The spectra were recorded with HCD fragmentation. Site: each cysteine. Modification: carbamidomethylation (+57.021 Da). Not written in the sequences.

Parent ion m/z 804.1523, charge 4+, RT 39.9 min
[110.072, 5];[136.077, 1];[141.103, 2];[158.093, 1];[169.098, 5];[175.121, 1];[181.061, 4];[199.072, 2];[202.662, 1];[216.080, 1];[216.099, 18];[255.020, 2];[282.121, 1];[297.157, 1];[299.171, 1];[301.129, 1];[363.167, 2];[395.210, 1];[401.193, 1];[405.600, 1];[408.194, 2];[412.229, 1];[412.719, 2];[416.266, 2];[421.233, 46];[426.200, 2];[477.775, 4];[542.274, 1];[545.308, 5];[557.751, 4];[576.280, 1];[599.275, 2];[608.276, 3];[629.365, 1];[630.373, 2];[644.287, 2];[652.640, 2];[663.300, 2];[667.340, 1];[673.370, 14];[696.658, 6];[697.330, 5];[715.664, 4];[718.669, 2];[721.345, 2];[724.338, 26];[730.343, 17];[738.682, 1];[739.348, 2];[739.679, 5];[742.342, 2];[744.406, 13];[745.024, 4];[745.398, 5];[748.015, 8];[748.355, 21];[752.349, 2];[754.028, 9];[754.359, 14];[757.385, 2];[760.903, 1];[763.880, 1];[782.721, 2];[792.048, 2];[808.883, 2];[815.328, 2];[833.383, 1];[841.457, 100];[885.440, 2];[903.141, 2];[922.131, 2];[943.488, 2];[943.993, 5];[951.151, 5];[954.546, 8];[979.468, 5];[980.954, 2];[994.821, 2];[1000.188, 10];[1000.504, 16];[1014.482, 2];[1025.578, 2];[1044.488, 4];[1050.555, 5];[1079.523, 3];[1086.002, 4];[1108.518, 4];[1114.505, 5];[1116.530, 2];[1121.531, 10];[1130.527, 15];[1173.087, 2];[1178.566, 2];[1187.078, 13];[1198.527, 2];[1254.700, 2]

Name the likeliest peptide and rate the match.
SQFSGHLQNDTLVEHHEQTALPAQEQLR (confidence 0.99)

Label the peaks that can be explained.
y7 at 841.457 | y7^2 at 421.233 | b2 at 216.099 | b19^3 at 730.343 | b20^2 at 1130.527 | b20^3 13C at 754.359 | y5 at 673.370 | y6 at 744.406 | b21^2 at 1187.078 | b20-18^2 at 1121.531 | y26^3 at 1000.188 | b20^3 at 754.028 | y8 at 954.546 | b18^3 at 696.658 | y4 at 545.308 | y25^3 at 951.151 | y18^2 at 1050.555 | int. PA at 169.098 | imm(H) at 110.072 | b10 at 1114.505 | y8^2 at 477.775 | b19-18^2 at 1086.002 | b18^2 at 1044.488 | b10^2 at 557.751 | b11^2 at 608.276 | b21-17^2 at 1178.566 | y3 at 416.266 | y7-17^2 at 412.719 | b7-18 at 739.348 | y23^3 at 903.141 | b11-17 at 1198.527 | y15-17^2 at 885.440 | y11 at 1254.700 | y16^2 at 943.488 | b11-18^2 at 599.275 | b3 at 363.167 | int. PA-28 at 141.103 | y24^3 at 922.131 | b2-17 at 199.072 | y9 at 1025.578 | int. PAQE at 426.200 | b6 at 644.287 | y13^2 at 760.903 | y1-17 at 158.093 | y7-18^2 at 412.229 | y1 at 175.121 | int. PAQ at 297.157 | int. SGHL at 395.210 | int. SGH at 282.121